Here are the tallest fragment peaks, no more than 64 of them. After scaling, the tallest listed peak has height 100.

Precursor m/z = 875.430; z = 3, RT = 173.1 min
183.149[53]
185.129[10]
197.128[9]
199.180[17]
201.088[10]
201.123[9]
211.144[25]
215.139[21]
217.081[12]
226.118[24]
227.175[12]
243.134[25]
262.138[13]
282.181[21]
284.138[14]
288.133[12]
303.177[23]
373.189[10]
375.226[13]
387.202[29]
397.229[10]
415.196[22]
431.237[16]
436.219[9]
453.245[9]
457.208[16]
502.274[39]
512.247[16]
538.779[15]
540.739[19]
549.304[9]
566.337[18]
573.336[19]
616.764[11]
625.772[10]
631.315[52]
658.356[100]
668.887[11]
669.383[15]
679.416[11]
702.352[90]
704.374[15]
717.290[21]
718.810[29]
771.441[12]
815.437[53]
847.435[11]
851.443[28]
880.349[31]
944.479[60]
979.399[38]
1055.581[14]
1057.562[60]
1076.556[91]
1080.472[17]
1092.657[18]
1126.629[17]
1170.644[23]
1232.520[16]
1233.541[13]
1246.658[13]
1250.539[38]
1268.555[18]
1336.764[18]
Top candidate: PPFDMEYVTSTWLLELAEAQGAR, probability 99%
Chemical formula: C119H178N28O37S
Theoretical neutral mass: 2623.2628 Da
Matched intensity: 36%
Cleavages seen: 14 of 22
Source protein: Glutathione synthetase (gshB, Q1LRU7)
Residues: 88-110
Protein's organism: Cupriavidus metallidurans
Measured neutral mass: 2623.268 Da
Residues whose order the peaks leave open: P1-D4, M5-E6, V8-T9, S10-T11, G21-R23
Annotated peaks: y3 = 303.177, y4 = 431.237, b4 = 457.208, y5 = 502.274, y6 = 631.315, y7 = 702.352, b6 = 717.290, y8 = 815.437, b7 = 880.349, y9 = 944.479, y10 = 1057.562, b9 = 1080.472, y11 = 1170.644, b11-H2O = 1250.539, b11 = 1268.555

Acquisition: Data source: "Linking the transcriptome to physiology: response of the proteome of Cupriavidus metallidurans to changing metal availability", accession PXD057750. Organism of origin: Cupriavidus metallidurans CH34. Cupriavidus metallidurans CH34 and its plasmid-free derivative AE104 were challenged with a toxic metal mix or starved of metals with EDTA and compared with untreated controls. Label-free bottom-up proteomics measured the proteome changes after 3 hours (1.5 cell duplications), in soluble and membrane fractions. The sample: medium: Tris-buffered mineral salt medium with sodium gluconate. Protein digestion was performed with trypsin. The fragmentation method was HCD, and the measurements were made on Orbitrap Exploris 480.